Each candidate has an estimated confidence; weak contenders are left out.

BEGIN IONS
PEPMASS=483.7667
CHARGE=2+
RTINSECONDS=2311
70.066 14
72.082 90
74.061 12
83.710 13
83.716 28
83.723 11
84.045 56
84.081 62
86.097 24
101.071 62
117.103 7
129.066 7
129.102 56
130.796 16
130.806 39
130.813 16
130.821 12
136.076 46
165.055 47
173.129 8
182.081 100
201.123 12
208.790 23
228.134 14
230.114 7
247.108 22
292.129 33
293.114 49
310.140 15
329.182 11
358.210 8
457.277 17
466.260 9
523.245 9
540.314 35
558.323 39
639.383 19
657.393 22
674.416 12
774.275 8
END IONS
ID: KTQVTVQY 99%
Mods: none | Monoisotopic mass: 965.5182 Da | Error: +0.7 ppm | Share of listed intensity explained: 66% | Bond coverage: 5 of 7 | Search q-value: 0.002 | Order not shown by the fragments: K1-Q3
Fragment matches: 72.08 -> imm V, 74.06 -> imm T, 84.05 -> imm Q-NH3, 84.08 -> imm K-NH3, 101.07 -> imm Q, 136.08 -> imm Y, 173.13 -> internal-VT-CO, 182.08 -> y1, 201.12 -> internal-VT, 228.13 -> internal-QV, 230.11 -> internal-TQ, 292.13 -> y2-H2O, 293.11 -> y2-NH3, 310.14 -> y2, 329.18 -> internal-TQV, 358.21 -> b3, 457.28 -> b4, 540.31 -> b5-H2O, 558.32 -> b5, 639.38 -> b6-H2O, 657.39 -> b6

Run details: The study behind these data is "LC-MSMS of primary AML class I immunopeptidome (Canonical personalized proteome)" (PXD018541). Organism of origin: Homo sapiens. Recorded for this sample: material: leukemic blasts; clinical group: acute myeloid leukemia; extract: MHC class I peptides. Peptides analyzed as is, no protease digest. Spectra were acquired on Q Exactive HF.